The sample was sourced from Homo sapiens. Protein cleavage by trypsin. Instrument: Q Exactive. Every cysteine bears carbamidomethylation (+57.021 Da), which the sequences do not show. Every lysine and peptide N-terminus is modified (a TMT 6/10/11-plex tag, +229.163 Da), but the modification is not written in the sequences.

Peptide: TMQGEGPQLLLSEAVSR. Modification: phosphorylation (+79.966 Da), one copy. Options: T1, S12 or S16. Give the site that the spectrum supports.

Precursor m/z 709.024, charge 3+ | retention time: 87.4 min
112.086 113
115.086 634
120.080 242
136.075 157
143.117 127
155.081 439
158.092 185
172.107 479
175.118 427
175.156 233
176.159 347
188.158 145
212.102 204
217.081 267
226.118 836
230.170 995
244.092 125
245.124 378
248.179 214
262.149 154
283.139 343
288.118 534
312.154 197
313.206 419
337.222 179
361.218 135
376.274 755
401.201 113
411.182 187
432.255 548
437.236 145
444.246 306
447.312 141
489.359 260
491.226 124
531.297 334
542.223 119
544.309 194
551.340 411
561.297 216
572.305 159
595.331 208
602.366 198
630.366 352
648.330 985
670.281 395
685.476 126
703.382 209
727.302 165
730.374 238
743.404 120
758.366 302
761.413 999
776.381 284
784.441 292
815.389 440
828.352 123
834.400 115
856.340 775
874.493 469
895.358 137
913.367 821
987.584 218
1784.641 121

The signal assigned to y6 at 648.330, y7 at 761.413 and b6 at 913.367 is compatible with T1 and not with S12. Localization to T1 is in line with y6 at 648.330, y7 at 761.413 and b6 at 913.367; localization to S16 is not. It is on T1, making the peptide T[+79.9663]MQGEGPQLLLSEAVSR.

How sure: 0.99
Ion assignments:
112.086	immonium R-NH3
155.081	internal GP
158.092	y1-NH3
172.107	y3-H2O^2
175.118	y1
217.081	internal SE
226.118	internal PQ
230.170	tag ion
244.092	internal GEG
245.124	y2-NH3
262.149	y2
283.139	internal GPQ
288.118	internal SEA
361.218	y3
401.201	internal LSEA
411.182	b1
432.255	y4
444.246	b2-H3PO4
542.223	b2
561.297	y5
572.305	b3-H3PO4
648.330	y6
670.281	b3
727.302	b4
743.404	y7-H2O
758.366	b5-H3PO4
761.413	y7
815.389	b6-H3PO4
828.352	a5
856.340	b5
874.493	y8
895.358	b6-H2O
913.367	b6
987.584	y9